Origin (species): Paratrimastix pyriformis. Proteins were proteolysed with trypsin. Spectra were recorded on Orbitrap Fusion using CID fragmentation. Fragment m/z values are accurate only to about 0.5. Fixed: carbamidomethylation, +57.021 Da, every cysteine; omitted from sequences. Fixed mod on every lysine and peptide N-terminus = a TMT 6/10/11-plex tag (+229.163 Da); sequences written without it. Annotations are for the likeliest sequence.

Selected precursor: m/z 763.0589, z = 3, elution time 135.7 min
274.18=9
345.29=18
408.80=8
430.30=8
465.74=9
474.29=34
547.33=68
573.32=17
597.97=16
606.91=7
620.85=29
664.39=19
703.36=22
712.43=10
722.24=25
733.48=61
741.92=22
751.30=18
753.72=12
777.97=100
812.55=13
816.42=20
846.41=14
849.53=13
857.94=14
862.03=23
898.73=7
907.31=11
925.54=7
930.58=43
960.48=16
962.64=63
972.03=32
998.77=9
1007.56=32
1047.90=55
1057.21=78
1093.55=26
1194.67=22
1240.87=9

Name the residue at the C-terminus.
R (arginine).

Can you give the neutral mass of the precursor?
It comes to 2286.155 Da, via (m/z − 1.00728) × 3.

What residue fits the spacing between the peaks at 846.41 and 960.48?
The spacing of 114.07 matches asparagine (N), whose residue mass is 114.04.

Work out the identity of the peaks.
m/z 274.18: y2
m/z 345.29: y3
m/z 474.29: y4
m/z 573.32: y5
m/z 733.48: y6
m/z 846.41: y7
m/z 960.48: y8
m/z 1194.67: y10
m/z 597.97: y10²⁺
m/z 430.30: b2
m/z 703.36: b5
m/z 816.42: b6
m/z 408.80: b6²⁺
m/z 930.58: b7
m/z 465.74: b7²⁺
m/z 1093.55: b8
m/z 547.33: b8²⁺
m/z 620.85: b9²⁺
m/z 664.39: b10²⁺
m/z 777.97: b12²⁺
m/z 857.94: b13²⁺
m/z 907.31: b14²⁺
m/z 972.03: b15²⁺
m/z 1007.56: b16²⁺
m/z 1057.21: b17²⁺
m/z 712.43: b11-H2O²⁺
m/z 898.73: b14-H2O²⁺
m/z 998.77: b16-H2O²⁺
m/z 1047.90: b17-H2O²⁺

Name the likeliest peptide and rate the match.
- TVSADINYFSNLCVEAVR (secure, 99%)